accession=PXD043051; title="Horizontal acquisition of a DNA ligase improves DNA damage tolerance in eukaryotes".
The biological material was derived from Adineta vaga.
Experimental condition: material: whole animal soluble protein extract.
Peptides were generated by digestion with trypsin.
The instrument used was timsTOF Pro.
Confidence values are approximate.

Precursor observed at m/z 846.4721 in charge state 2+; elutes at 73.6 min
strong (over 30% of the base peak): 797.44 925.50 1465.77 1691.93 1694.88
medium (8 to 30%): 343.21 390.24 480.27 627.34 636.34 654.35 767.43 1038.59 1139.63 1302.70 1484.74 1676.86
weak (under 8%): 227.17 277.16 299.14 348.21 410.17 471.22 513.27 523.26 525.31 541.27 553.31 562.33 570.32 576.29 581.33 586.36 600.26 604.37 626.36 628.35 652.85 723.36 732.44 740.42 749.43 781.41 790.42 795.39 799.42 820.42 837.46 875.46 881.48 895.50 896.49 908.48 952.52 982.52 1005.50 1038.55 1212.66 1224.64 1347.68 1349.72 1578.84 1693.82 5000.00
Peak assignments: {"227.17": "b2", "277.16": "internal-LY", "343.21": "y3", "390.24": "b3", "480.27": "y4", "525.31": "a4", "541.27": "internal-LYYT", "553.31": "b4", "570.32": "y10^2", "626.36": "a5", "627.34": "y5", "636.34": "b5-H2O", "654.35": "b5", "740.42": "y6", "749.43": "b6-H2O", "767.43": "b6", "781.41": "y13-NH3^2", "797.44": "y7", "837.46": "p-H2O^2", "895.50": "b7", "908.48": "y8-NH3", "925.50": "y8", "952.52": "b8", "1038.59": "y9", "1139.63": "y10", "1212.66": "b10", "1302.70": "y11", "1349.72": "b11", "1465.77": "y12", "1578.84": "y13", "1691.93": "p"}
Peptide call: ILYYTLQGLFHPAR (0.99)
PTMs: none | Chemical formula: C82H122N20O19 | Intensity explained: 70% | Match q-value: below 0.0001 | Source protein: Splicing factor 3B subunit 1 (EDS130_LOCUS10705, A0A814AUC1)